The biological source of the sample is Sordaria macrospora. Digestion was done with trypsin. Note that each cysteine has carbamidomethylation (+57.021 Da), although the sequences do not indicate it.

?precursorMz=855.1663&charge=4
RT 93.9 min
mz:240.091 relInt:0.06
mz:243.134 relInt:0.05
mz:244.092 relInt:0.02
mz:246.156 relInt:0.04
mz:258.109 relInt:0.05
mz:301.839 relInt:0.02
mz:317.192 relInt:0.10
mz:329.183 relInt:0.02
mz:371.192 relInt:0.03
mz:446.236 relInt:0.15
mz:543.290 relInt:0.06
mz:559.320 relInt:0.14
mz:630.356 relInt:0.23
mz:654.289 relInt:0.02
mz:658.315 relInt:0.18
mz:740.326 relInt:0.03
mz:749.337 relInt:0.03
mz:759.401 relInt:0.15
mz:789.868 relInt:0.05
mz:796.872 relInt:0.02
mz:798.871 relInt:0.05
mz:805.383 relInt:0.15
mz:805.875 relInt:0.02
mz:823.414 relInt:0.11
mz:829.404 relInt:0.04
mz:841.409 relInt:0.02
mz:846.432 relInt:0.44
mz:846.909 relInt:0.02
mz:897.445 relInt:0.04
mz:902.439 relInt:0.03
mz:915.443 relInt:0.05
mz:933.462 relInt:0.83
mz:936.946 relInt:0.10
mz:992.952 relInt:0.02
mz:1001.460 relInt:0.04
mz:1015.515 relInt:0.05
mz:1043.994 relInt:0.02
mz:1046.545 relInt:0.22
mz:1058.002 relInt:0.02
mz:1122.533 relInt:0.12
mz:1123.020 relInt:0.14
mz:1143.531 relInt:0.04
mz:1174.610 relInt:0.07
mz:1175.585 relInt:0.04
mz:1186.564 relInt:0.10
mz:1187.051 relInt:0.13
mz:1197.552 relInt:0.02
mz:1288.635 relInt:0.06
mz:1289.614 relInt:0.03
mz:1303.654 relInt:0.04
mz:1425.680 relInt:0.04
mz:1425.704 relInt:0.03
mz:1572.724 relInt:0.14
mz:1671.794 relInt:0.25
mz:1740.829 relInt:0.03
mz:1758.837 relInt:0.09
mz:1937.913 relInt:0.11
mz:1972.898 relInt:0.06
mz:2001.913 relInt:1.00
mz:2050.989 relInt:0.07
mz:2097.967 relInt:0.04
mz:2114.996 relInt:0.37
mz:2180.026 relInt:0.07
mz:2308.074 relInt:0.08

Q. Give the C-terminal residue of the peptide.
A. R, arginine.

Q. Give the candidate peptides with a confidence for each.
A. RATVDDFPLCIHM(+15.99)VSNELEQLSSEALEAAR (very high, 99%)

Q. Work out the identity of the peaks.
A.
243.134 internal EL
244.092 internal NE
246.156 y2
258.109 internal EQ
317.192 y3
329.183 internal QLS
371.192 y7-18(2+)
446.236 y4
543.290 b5
559.320 y5
630.356 y6
658.315 b6
759.401 y7
805.383 b7
829.404 y8-17
846.432 y8
902.439 b8
915.443 y9-18
933.462 y9
936.946 b16(2+)
992.952 b17-17(2+)
1001.460 b17(2+)
1015.515 b9
1046.545 y10
1058.002 b18(2+)
1122.533 b19(2+)
1174.610 y11
1186.564 b20(2+)
1288.635 b11
1303.654 y12
1425.704 b12
1572.724 b13
1671.794 b14
1740.829 b15-18
1758.837 b15
1937.913 b17-64
2001.913 b17
2050.989 b18-64
2097.967 b18-17
2114.996 b18